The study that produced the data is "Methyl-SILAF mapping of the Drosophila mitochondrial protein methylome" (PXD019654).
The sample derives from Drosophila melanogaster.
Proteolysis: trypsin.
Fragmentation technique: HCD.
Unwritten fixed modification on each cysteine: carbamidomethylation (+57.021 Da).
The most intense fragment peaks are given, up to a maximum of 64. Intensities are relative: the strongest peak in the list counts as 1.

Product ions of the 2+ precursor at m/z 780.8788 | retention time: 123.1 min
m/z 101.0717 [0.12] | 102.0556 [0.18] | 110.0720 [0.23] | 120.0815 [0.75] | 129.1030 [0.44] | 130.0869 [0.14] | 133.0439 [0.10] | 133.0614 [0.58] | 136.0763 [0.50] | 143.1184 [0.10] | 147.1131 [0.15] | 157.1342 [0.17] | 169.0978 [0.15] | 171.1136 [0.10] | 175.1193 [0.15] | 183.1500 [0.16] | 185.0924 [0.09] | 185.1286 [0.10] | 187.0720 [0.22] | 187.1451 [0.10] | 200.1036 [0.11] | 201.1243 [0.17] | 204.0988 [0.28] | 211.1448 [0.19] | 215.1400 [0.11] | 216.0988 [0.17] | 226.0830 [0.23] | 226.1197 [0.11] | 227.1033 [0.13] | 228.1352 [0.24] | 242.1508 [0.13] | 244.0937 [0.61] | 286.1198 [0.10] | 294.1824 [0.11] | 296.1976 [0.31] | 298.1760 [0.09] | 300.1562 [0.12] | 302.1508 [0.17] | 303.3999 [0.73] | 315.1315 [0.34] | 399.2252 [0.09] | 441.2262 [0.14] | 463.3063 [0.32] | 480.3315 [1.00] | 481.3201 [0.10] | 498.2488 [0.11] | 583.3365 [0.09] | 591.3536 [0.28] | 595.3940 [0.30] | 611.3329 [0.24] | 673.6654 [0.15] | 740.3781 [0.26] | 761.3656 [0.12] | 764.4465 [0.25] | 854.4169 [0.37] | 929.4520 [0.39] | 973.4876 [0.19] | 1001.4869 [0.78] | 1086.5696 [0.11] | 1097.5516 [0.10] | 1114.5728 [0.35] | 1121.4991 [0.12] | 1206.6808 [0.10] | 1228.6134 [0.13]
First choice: GVFHGLENFINEAN
Est. probability: 0.99
Close rivals: n/a
Modifications: none
Elemental formula: C70H101N19O22
Theoretical neutral mass: 1559.7369 Da
Precursor mass error: +4.0 ppm
Matched intensity: 39%
Backbone bonds with an ion: 10 of 13
Taxon: Drosophila melanogaster
Precursor neutral mass: 1559.743 Da
Specificity: one end was not made by the enzyme
Order taken from the database: G1-H4
Interpreted peaks: immonium E = 102.0556 | immonium H = 110.0720 | immonium F = 120.0815 | a_2 = 129.1030 | y_1 = 133.0614 | y_2-NH3 = 187.0720 | y_2 = 204.0988 | int GLE = 300.1562 | y_3-H2O = 315.1315 | b_4 = 441.2262 | b_5 = 498.2488 | a_6 = 583.3365 | b_6 = 611.3329 | b_7 = 740.3781 | b_8 = 854.4169 | a_9 = 973.4876 | b_9 = 1001.4869 | b_10-NH3 = 1097.5516 | b_10 = 1114.5728 | b_11 = 1228.6134